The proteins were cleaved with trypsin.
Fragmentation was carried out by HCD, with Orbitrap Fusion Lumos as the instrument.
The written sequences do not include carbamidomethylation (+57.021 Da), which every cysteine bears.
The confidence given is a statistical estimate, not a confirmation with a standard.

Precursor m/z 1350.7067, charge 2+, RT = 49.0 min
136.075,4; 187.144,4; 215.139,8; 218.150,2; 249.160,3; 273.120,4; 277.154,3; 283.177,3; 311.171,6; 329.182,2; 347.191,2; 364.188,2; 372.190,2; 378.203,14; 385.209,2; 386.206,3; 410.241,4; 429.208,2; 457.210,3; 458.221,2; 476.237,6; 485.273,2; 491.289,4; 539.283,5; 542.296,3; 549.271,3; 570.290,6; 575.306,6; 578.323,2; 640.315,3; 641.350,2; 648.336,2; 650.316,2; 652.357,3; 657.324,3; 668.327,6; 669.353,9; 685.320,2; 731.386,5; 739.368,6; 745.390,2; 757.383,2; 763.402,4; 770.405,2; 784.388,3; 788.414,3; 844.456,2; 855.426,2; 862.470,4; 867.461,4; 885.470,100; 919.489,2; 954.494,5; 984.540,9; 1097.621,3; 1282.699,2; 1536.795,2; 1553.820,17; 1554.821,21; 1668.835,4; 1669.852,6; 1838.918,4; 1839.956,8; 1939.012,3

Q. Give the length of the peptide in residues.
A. It contains 27 residues.

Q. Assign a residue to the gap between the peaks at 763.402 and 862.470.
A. Taking the difference yields 99.068, in agreement with valine (V), residue mass 99.068.

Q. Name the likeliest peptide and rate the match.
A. TIYISGQVGLDPSSGQLVPGGVVEEAK [99%]

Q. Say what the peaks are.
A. 136.075 -> immonium Y, 187.144 -> a2+, 215.139 -> b2+, 218.150 -> y2+, 249.160 -> internal IY-CO, 273.120 -> internal SGQ, 277.154 -> internal IY, 311.171 -> internal VPGG, 329.182 -> y3-H2O+, 347.191 -> y3+, 364.188 -> internal YIS, 372.190 -> internal SGQV, 378.203 -> b3+, 385.209 -> internal VGLD, 386.206 -> internal ISGQ, 410.241 -> internal PGGVV, 458.221 -> y4-H2O+, 476.237 -> y4+, 491.289 -> b4+, 539.283 -> internal PGGVVE, 570.290 -> internal PSSGQL, 575.306 -> y5+, 578.323 -> b5+, 731.386 -> y7+, 745.390 -> b7-H2O+, 763.402 -> b7+, 770.405 -> y8-H2O+, 788.414 -> y8+, 844.456 -> b8-H2O+, 862.470 -> b8+, 867.461 -> y9-H2O+, 885.470 -> y9+, 919.489 -> b9+, 984.540 -> y10+, 1097.621 -> y11+, 1282.699 -> y13+, 1536.795 -> y16-NH3+, 1553.820 -> y16+, 1554.821 -> y16+ iso1, 1668.835 -> y17+, 1669.852 -> y17+ iso1

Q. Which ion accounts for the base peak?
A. The m/z 885.470 peak is y9+, meaning the last 9 residues (PGGVVEEAK), charge 1+.

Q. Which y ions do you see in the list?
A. y2, y3, y4, y5, y7, y8, y9, y10, y11, y13, y16 and y17.